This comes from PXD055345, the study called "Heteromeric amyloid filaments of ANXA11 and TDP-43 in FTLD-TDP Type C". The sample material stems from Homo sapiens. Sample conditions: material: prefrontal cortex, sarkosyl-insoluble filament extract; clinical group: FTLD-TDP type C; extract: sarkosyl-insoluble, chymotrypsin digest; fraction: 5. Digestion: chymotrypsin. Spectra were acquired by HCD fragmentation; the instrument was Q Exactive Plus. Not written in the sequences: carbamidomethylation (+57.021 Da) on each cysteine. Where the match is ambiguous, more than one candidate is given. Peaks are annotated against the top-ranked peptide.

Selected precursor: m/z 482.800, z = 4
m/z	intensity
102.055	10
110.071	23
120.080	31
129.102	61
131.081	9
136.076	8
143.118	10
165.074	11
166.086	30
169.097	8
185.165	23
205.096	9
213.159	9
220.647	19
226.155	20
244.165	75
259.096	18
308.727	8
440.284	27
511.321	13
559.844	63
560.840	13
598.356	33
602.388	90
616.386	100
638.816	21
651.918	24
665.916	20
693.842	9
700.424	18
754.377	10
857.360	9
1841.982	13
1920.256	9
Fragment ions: 120.080 (b2-NH3++), 129.102 (y1-H2O), 169.097 (int(PA)), 185.165 (int(IV-CO)), 213.159 (int(IV)), 220.647 (y4++), 226.155 (y2-H2O), 244.165 (y2), 440.284 (y4), 511.321 (y5), 559.844 (b11++), 598.356 (y6), 616.386 (b12++), 665.916 (b13++), 700.424 (b14-H2O++)
Matches:
  VRLIPAPRGTGIVSAPVPK 90%
Modified residues: none
Calculated mass: 1927.1731 Da
Matched intensity: 61%
Cleavages seen: 6 of 18
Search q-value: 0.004
Organism: Homo sapiens